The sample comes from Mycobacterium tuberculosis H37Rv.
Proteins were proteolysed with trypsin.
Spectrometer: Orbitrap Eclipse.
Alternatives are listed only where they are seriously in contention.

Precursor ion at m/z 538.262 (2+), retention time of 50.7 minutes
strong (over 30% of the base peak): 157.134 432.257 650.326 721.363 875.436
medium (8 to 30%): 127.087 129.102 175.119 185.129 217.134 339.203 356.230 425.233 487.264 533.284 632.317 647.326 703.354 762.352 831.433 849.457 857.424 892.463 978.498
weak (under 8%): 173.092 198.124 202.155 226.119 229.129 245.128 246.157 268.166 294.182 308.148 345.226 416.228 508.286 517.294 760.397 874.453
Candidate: EALDNPNFR 0.99
Mods: none
Matched intensity: 16%
From protein: ESX-5 secretion system protein EccA5 (eccA5, P9WPI1)
Residues: 258-266
Species: Mycobacterium tuberculosis
Peak labels: a2 = 173.092; y1 = 175.119; y4 = 533.284; y5 = 647.326; y6 = 762.352; y7-H2O = 857.424; y7 = 875.436